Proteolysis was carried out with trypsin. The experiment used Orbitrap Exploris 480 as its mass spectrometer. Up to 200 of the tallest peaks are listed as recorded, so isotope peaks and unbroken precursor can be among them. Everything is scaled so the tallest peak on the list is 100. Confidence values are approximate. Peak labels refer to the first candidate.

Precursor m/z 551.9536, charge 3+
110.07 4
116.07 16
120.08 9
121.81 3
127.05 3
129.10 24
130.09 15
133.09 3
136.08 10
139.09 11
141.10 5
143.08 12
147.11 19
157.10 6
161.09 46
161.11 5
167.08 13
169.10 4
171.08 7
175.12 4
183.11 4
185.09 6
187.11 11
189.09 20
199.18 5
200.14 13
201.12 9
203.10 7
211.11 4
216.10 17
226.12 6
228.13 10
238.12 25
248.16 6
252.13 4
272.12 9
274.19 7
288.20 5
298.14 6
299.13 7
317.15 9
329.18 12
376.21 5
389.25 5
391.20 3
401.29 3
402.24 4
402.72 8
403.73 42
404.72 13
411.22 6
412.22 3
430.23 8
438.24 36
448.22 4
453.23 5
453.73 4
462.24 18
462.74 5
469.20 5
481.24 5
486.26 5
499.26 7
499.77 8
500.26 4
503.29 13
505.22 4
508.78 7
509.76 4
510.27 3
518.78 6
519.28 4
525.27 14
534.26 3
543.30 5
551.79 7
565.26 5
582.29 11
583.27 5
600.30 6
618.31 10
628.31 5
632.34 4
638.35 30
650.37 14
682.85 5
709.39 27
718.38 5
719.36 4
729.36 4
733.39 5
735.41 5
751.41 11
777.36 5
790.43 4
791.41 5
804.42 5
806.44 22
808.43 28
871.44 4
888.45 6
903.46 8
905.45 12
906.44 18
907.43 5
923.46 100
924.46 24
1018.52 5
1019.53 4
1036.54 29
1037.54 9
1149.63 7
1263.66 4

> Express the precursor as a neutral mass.
The neutral mass is 1652.839 Da, from (m/z − 1.00728) × 3.

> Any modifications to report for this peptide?
Yes, deamidation on N8.

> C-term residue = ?
That is lysine (K).

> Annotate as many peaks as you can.
y1 +K 147.11, y3 +NK 389.25, y4 +N 503.29, y5 +F 650.37, y6 +T 751.41, y6 2+ 376.21, y7 +G 808.43, y7 2+ 404.72, y8 +N[+0.9840] 923.46, y8 2+ 462.24, y9 +L 1036.54, y9 2+ 518.78, y10 +L 1149.63, y11 +N 1263.66, y11 2+ 632.34, y12 2+ +T 682.85, y13 2+ +T 733.39, b2 +TS 189.09, b5 +TTN 505.22, b6 +L 618.31, b9 +LN[+0.9840]G 903.46, y1-H2O 129.10, y1-NH3 130.09, y4-NH3 486.26, y7-H2O 790.43, y7-NH3 791.41, y8-H2O 905.45, y8-NH3 906.44, y8-H2O 2+ 453.23, y9-H2O 1018.52, y9-NH3 2+ 510.27, b2-H2O 171.08, b3-H2O 272.12, b6-H2O 600.30, a2 161.09, internal-TT-H2O 185.09, internal-NL-CO 200.14, internal-TT 203.10, internal-TN 216.10, internal-NL 228.13, internal-TTN-H2O 299.13, internal-TTN 317.15, internal-TNL 329.18, imm(F) 120.08, y8 2+ 13C 462.74, y9 2+ 13C 519.28, y8 13C 924.46

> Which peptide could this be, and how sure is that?
TSTTNLLN[+0.9840]GTFNNKK (very high, 99%)